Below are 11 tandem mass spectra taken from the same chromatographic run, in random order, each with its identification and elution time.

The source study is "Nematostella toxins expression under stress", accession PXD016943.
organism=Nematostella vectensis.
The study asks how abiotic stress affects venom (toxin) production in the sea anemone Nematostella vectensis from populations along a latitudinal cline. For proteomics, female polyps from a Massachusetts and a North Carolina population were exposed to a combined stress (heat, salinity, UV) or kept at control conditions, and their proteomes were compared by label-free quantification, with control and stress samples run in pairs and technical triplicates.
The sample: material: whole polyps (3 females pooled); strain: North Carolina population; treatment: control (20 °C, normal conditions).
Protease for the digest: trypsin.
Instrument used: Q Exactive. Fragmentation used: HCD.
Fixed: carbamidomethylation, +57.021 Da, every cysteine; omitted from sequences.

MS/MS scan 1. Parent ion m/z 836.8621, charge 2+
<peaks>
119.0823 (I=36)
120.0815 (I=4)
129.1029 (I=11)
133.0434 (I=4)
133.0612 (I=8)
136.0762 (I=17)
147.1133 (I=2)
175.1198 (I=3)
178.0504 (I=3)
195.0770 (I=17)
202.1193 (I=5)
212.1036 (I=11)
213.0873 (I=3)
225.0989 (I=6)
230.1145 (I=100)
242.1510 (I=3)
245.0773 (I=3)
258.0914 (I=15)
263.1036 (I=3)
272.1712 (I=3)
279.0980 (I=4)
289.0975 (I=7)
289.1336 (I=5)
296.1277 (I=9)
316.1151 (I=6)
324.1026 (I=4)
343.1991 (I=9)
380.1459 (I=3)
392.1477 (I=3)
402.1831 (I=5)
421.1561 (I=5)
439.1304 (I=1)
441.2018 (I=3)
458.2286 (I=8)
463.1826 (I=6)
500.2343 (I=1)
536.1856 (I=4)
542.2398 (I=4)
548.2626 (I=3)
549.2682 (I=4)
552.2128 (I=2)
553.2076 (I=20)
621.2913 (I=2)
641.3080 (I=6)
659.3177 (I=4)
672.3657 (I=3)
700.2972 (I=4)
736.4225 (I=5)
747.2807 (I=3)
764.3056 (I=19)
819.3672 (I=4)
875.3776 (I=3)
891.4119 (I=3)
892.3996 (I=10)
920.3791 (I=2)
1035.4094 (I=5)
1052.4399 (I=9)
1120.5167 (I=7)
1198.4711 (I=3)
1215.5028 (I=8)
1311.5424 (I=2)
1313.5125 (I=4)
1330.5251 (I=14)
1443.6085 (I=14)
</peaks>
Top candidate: TQIDYCKPNPCYN (0.99)
Fragment ions:
230.1145 b2
553.2076 y4
764.3056 y6
136.0762 Imm-Y
258.0914 internal PC
1443.6085 y11
1330.5251 y10
212.1036 b2-H2O
892.3996 y7
343.1991 b3
1052.4399 y8
296.1277 y2
133.0612 y1
458.2286 b4
1215.5028 y9
1120.5167 b9
421.1561 internal PCY
202.1193 a2
1035.4094 y8-NH3
289.1336 internal CK
133.0434 Imm-C(cam)
324.1026 internal YC
279.0980 y2-NH3
536.1856 y4-NH3
1313.5125 y10-NH3
441.2018 b4-NH3
1198.4711 y9-NH3
242.1510 internal QI
891.4119 b7-H2O
747.2807 y6-NH3
213.0873 b2-NH3
875.3776 y7-NH3
552.2128 internal IDYC
621.2913 b5
500.2343 internal CKPN
439.1304 y3-NH3
Elution time: 47.1 minutes

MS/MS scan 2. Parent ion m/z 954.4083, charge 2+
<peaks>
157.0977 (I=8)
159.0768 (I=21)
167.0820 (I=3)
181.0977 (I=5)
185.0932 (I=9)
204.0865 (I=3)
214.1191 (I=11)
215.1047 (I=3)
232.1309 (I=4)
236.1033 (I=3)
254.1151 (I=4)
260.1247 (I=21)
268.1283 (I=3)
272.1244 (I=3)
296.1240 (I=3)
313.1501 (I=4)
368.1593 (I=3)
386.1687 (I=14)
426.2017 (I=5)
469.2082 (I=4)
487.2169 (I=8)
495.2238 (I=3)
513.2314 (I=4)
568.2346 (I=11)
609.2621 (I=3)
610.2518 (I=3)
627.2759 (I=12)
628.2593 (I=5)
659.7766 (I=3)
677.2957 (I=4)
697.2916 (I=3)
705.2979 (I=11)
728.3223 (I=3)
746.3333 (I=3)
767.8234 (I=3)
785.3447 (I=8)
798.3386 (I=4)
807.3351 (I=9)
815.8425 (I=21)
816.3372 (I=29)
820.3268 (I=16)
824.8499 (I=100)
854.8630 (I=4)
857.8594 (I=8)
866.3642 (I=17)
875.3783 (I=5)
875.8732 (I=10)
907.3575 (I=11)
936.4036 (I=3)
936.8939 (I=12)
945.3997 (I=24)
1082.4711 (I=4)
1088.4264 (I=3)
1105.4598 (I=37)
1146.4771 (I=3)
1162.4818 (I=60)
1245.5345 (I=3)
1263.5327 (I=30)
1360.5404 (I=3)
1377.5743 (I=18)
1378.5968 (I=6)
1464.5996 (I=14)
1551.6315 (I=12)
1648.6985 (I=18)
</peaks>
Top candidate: TGTPSSNTGPTSDHTGNGGY (0.99)
Fragment ions:
824.8499 y17^2
1162.4818 y12
1105.4598 y11
1263.5327 y13
816.3372 y17-NH3^2
945.3997 precursor-H2O^2
815.8425 y17-H2O^2
260.1247 b3
159.0768 b2
1648.6985 y17
1377.5743 y14
866.3642 y18-H2O^2
820.3268 y8
1464.5996 y15
386.1687 internal PSSN
1551.6315 y16
627.2759 b7-H2O
705.2979 y7
907.3575 y9
568.2346 y6
875.8732 y18^2 isotope
185.0932 internal PS
487.2169 internal PSSNT
785.3447 b9-H2O
157.0977 internal PS-CO
875.3783 y18^2
426.2017 b5-H2O
628.2593 b7-NH3
513.2314 b6-H2O
254.1151 internal PSS-H2O
854.8630 b19-H2O^2
232.1309 a3
798.3386 b17-NH3^2
272.1244 internal PSS
728.3223 b8-H2O
1088.4264 y11-NH3
167.0820 internal PS-H2O
296.1240 y3
746.3333 b8
1360.5404 y14-NH3
Elution time: 39.8 minutes

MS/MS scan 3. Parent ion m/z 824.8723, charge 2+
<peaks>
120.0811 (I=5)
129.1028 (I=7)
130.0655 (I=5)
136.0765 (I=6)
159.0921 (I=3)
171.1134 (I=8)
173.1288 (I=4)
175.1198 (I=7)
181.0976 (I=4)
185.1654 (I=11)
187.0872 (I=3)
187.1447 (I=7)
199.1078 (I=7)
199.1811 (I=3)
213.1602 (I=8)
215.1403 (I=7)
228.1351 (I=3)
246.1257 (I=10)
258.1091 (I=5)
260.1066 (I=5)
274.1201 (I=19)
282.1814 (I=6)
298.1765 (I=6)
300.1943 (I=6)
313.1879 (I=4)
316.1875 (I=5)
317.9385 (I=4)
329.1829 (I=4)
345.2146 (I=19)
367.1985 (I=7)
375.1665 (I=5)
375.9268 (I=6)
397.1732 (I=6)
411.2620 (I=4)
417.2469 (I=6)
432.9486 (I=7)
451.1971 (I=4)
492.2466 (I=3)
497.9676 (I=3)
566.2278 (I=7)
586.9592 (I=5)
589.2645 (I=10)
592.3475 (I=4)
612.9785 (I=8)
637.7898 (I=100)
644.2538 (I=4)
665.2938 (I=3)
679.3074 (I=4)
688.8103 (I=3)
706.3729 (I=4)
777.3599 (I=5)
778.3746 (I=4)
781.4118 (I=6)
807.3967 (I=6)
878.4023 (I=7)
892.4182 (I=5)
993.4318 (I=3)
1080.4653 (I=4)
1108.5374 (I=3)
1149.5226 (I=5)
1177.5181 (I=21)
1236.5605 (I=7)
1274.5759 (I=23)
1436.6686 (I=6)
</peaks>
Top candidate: SWTPPSDTGGMDIER (0.99)
Fragment ions:
637.7898 y12^2
1274.5759 y12
1177.5181 y11
274.1201 b2
589.2645 y11^2
246.1257 a2
171.1134 internal TP-CO
878.4023 y8
175.1198 y1
199.1078 internal TP
417.2469 y3
397.1732 internal PPSD
375.1665 b3
777.3599 y7
1080.4653 y10
679.3074 y13-H2O^2
181.0976 internal TP-H2O
159.0921 Imm-W
993.4318 y9
Elution time: 85.0 minutes

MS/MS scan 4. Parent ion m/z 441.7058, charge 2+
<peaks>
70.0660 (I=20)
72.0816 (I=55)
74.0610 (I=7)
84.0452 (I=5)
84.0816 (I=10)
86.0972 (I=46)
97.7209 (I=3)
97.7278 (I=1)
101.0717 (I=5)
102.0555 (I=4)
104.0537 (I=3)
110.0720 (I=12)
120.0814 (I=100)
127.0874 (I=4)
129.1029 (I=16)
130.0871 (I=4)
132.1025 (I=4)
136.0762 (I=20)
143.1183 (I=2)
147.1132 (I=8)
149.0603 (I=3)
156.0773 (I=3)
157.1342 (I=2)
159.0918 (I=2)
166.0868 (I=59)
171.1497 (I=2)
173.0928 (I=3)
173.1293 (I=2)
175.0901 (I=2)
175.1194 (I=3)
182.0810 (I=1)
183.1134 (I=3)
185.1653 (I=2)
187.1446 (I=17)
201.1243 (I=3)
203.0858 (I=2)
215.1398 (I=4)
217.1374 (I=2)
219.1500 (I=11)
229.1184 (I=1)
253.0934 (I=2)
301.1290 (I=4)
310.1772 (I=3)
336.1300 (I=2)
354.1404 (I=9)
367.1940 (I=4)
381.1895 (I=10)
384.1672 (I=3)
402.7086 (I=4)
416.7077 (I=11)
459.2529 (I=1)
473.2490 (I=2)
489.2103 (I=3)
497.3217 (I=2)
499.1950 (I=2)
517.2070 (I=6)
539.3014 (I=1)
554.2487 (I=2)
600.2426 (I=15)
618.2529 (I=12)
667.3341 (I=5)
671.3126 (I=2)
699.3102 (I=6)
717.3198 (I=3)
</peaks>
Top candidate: TDHYTVF (0.90)
Fragment ions:
120.0814 Imm-F
166.0868 y1
72.0816 Imm-V
136.0762 Imm-Y
600.2426 b5-H2O
110.0720 Imm-H
618.2529 b5
354.1404 b3
74.0610 a1
517.2070 b4
699.3102 b6-H2O
301.1290 internal HY
183.1134 internal TV-H2O
489.2103 a4
201.1243 internal TV
717.3198 b6
499.1950 b4-H2O
253.0934 internal DH
336.1300 b3-H2O
173.1293 internal TV-CO
Elution time: 68.4 minutes

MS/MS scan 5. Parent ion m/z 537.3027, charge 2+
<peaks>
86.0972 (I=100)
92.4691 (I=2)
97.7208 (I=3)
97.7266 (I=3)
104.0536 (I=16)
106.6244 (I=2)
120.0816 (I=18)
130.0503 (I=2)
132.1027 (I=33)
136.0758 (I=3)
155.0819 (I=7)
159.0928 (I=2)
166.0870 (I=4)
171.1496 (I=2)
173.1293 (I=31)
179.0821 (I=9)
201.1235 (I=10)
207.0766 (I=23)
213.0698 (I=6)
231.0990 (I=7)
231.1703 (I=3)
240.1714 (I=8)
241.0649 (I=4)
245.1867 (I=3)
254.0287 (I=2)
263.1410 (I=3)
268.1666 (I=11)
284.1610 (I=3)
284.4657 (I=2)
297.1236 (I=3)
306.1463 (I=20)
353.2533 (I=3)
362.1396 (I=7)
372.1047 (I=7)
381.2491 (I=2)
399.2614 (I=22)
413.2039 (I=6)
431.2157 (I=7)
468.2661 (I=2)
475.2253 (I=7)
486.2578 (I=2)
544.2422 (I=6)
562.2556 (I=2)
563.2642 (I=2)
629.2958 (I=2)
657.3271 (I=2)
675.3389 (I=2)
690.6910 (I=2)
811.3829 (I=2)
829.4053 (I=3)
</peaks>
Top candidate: SITEMLPGIL (0.99)
Fragment ions:
86.0972 Imm-L/I
132.1027 y1
173.1293 a2
399.2614 y4
104.0536 Imm-M
268.1666 internal LPG
201.1235 b2
362.1396 internal TEM
475.2253 internal ITEM
231.0990 internal TE
155.0819 internal PG
431.2157 b4
413.2039 b4-H2O
544.2422 b5-H2O
245.1867 y2
284.1610 b3-H2O
829.4053 b8
381.2491 y4-H2O
562.2556 b5
675.3389 b6
657.3271 b6-H2O
Elution time: 139.7 minutes

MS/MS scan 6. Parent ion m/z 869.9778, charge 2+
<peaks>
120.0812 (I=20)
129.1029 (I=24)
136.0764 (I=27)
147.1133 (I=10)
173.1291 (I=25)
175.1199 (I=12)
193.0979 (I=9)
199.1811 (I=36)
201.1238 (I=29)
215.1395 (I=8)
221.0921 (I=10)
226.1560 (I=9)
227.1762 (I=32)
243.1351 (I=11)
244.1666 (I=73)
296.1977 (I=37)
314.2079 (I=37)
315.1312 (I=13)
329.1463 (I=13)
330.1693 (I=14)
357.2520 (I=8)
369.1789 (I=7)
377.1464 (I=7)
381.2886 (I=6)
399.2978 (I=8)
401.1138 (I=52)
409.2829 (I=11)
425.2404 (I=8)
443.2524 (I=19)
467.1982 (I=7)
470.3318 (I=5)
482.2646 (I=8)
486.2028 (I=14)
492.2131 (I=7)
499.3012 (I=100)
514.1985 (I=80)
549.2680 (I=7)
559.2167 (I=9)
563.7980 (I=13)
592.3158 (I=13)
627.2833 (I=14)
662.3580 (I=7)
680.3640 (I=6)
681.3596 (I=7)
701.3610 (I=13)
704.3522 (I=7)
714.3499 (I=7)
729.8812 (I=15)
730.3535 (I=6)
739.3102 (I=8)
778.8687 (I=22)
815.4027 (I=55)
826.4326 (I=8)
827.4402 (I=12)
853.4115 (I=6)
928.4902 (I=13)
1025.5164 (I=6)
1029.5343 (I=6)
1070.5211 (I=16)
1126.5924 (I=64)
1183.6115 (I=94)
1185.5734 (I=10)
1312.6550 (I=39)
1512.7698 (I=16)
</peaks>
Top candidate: ILSLEGPTINSDPNIR (0.99)
Fragment ions:
499.3012 y4
1183.6115 y11
1126.5924 y10
815.4027 y7
1312.6550 y12
314.2079 b3
296.1977 b3-H2O
199.1811 a2
227.1762 b2
201.1238 internal LS
173.1291 internal LS-CO
443.2524 internal LSLE
1512.7698 y14
330.1693 internal SLE
701.3610 y6
928.4902 y8
563.7980 y10^2
175.1199 y1
243.1351 internal LE
409.2829 b4-H2O
215.1395 internal TI
1029.5343 y9
Elution time: 96.0 minutes

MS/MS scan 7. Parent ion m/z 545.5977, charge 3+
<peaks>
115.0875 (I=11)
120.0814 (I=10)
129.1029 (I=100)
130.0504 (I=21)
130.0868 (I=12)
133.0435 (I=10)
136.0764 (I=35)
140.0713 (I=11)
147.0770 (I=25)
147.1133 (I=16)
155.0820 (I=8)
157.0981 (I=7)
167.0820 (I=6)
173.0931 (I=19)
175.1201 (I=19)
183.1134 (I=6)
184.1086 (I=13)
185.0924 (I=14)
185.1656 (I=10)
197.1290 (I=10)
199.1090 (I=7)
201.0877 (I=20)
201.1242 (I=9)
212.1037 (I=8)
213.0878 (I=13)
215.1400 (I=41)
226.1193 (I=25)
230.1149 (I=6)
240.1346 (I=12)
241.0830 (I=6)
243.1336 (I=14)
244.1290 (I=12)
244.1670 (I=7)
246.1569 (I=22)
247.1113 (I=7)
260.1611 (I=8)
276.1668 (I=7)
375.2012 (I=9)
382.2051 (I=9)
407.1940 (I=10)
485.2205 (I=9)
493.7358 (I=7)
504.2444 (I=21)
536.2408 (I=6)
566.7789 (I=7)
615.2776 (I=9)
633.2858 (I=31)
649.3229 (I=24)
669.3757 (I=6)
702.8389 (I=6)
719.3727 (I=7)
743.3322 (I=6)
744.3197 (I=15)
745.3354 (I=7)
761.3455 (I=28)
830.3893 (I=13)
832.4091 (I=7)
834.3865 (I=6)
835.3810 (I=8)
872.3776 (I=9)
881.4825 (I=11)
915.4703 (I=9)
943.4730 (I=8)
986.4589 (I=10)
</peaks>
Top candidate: LEKYDPQQEEEAR (0.99)
Fragment ions:
215.1400 a2
136.0764 Imm-Y
633.2858 y5
761.3455 y6
649.3229 b5
246.1569 y2
504.2444 y4
175.1201 y1
744.3197 y6-NH3
243.1336 b2
986.4589 y8
407.1940 internal KYD
872.3776 y7-NH3
615.2776 y5-H2O
485.2205 y8-NH3^2
375.2012 y3
493.7358 y8^2
536.2408 internal EKYD
743.3322 y6-H2O
Elution time: 40.0 minutes

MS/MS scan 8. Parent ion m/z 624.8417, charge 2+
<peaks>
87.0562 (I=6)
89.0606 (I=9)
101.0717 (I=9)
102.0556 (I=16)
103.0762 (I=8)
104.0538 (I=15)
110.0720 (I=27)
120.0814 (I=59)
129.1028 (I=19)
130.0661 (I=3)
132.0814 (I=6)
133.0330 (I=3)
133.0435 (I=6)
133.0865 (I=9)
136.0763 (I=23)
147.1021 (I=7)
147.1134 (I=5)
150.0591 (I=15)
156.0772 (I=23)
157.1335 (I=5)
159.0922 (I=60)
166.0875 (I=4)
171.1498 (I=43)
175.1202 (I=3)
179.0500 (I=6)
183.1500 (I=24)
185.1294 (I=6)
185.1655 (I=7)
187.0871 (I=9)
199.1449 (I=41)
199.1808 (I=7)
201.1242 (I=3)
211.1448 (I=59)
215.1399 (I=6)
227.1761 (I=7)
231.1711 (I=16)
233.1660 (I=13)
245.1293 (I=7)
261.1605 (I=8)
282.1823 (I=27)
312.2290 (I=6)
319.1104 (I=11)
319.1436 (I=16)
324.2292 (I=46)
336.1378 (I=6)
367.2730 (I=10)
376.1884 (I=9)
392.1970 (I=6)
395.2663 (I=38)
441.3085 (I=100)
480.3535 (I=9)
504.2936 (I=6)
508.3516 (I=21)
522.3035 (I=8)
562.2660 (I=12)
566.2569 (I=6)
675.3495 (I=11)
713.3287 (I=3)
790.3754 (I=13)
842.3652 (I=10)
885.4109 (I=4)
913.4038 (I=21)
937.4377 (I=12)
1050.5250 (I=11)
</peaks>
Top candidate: VVLFDIGSVYH (0.99)
Fragment ions:
120.0814 Imm-F
171.1498 a2
199.1449 b2
110.0720 Imm-H
136.0763 Imm-Y
156.0772 y1
319.1436 y2
790.3754 y7
937.4377 y8
562.2660 y5
1050.5250 y9
675.3495 y6
376.1884 internal LFD
312.2290 b3
Elution time: 118.1 minutes

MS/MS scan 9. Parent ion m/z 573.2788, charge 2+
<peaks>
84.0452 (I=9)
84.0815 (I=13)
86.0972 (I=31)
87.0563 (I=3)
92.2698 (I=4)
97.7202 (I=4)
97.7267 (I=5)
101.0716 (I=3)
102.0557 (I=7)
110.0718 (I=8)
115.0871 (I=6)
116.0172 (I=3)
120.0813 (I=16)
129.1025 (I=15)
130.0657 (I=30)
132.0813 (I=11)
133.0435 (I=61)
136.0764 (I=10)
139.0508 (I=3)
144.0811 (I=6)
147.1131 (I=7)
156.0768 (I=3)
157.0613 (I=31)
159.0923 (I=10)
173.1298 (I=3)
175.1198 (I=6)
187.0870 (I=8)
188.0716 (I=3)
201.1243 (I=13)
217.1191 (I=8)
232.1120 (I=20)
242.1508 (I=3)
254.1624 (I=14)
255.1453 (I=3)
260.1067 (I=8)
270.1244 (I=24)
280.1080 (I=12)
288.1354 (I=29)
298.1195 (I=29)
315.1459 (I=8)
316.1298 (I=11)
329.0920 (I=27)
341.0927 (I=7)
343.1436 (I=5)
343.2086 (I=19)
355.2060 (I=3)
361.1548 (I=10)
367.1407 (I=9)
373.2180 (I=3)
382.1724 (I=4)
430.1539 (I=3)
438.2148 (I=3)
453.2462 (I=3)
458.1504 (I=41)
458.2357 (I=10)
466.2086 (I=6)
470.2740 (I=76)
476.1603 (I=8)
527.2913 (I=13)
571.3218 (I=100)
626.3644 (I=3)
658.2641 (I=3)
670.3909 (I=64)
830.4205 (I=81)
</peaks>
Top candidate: EWCVTPRPT (0.99)
Fragment ions:
571.3218 y5
830.4205 y7
470.2740 y4
670.3909 y6
133.0435 Imm-C(cam)
458.1504 b3-H2O
298.1195 b2-H2O
288.1354 a2
232.1120 internal CV-CO
254.1624 internal PR
201.1243 internal VT
316.1298 b2
159.0923 Imm-W
361.1548 internal CVT
84.0452 Imm-E-H2O
217.1191 y2
476.1603 b3
260.1067 internal CV
102.0557 a1
343.1436 internal CVT-H2O
173.1298 internal VT-CO
355.2060 y3-H2O
658.2641 b5-H2O
373.2180 y3
453.2462 y4-NH3
Elution time: 62.9 minutes

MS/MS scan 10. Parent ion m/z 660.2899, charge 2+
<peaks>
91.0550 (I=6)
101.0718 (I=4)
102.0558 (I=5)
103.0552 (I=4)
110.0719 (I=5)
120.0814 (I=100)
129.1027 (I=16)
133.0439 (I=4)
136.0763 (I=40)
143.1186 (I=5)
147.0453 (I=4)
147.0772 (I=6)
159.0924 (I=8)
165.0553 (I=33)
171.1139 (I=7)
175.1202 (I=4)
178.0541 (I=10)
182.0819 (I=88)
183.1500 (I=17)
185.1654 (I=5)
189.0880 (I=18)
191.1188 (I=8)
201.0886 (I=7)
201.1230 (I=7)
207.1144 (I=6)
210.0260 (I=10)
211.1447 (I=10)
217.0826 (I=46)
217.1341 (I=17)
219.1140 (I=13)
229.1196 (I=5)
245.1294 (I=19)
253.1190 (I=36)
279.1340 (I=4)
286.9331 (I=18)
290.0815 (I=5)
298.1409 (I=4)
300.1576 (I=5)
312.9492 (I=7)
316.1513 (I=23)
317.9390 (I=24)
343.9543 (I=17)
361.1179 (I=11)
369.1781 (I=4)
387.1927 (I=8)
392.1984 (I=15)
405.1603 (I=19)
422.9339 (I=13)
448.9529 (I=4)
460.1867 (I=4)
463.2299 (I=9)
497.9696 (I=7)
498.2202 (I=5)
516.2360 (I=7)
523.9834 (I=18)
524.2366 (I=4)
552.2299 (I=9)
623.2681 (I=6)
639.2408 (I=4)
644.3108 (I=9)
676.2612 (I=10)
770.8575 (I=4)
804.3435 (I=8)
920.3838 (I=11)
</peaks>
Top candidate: SEVAECPFFAY (0.99)
Fragment ions:
120.0814 Imm-F
182.0819 y1
217.0826 b2
136.0763 Imm-Y
253.1190 y2
316.1513 b3
245.1294 internal PF
405.1603 internal CPF
189.0880 a2
217.1341 internal PF-CO
392.1984 internal PFF
219.1140 internal FA
361.1179 internal AEC
920.3838 b8
676.2612 b6
644.3108 y5
552.2299 internal CPFF
191.1188 internal FA-CO
387.1927 b4
804.3435 y6
516.2360 b5
171.1139 internal VA
201.1230 internal EV-CO
201.0886 internal AE
102.0558 Imm-E
290.0815 internal EC
143.1186 internal VA-CO
229.1196 internal EV
300.1576 internal EVA
498.2202 b5-H2O
298.1409 b3-H2O
369.1781 b4-H2O
133.0439 Imm-C(cam)
460.1867 internal VAEC
Elution time: 120.3 minutes

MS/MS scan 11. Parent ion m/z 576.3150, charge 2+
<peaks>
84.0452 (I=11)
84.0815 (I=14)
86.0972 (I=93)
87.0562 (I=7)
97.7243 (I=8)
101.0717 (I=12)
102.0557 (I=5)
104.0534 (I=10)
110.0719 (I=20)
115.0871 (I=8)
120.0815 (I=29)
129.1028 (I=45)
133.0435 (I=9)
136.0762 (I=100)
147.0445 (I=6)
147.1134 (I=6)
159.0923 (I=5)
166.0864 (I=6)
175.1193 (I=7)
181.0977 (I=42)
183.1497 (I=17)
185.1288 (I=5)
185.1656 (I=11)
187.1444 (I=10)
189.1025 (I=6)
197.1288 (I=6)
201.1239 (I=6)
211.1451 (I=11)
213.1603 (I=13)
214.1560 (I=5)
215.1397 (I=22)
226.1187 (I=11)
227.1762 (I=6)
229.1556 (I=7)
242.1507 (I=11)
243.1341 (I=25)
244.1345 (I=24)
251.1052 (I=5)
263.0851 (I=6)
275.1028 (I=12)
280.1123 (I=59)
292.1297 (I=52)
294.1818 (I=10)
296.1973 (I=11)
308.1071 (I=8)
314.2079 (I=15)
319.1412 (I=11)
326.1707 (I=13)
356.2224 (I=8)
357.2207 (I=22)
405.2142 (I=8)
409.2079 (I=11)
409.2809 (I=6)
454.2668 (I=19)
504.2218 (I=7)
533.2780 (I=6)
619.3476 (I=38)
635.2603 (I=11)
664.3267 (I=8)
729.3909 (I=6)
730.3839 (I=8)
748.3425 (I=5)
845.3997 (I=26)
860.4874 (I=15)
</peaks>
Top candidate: YQLQPIDKF (0.99)
Fragment ions:
136.0762 Imm-Y
86.0972 Imm-L/I
292.1297 b2
619.3476 y5
120.0815 Imm-F
454.2668 internal PIDK
860.4874 y7
84.0815 Imm-K-NH3
326.1707 internal PID
101.0717 Imm-Q
275.1028 b2-NH3
84.0452 Imm-Q-NH3
409.2079 y3
294.1818 y2
405.2142 b3
730.3839 y6-NH3
729.3909 y6-H2O
166.0864 y1
533.2780 b4
Elution time: 88.3 minutes